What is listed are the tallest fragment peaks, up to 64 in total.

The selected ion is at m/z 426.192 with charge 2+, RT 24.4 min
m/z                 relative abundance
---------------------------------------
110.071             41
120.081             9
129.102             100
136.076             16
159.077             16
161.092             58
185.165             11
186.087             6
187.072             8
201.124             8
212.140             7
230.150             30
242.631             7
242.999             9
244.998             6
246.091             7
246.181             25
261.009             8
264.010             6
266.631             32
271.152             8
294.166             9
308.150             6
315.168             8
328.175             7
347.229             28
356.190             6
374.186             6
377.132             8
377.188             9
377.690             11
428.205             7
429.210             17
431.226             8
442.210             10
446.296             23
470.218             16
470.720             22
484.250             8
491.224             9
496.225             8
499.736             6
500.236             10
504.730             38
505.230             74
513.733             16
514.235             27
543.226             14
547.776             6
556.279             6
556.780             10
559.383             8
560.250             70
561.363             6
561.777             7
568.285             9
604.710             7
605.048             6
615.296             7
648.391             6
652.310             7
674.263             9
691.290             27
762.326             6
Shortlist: {"DAKNMMAA": "confident, 99%"}
Calculated monoisotopic mass: 850.3677 Da
Backbone bonds with an ion: 6 of 7
Neutral mass: 850.369 Da
Stretches of unproven order: D1-A2
Fragment annotation:
m/z 161.092: y2
m/z 187.072: b2
m/z 315.168: b3
m/z 429.210: b4
m/z 560.250: b5
m/z 691.290: b6
m/z 762.326: b7
m/z 543.226: b5-NH3
m/z 674.263: b6-NH3
m/z 159.077: a2
m/z 374.186: int KNM
m/z 377.132: int NMM
m/z 505.230: int KNMM
Looks chimeric with: HRHHGQEGSILVTKV, 4+, precursor 425.24. Ions: y2 246.181, b2 294.166, y3 347.229, b3 431.226, y4 446.296, y5 559.383, b4 568.285

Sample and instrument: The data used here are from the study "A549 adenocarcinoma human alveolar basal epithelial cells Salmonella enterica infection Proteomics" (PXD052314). Species listed for the study: Escherichia coli and Homo sapiens. Sample details: strain: A549; material: cells. The peptides went into the measurement without being digested by a protease. Spectra from Orbitrap Exploris 480, fragmentation method HCD.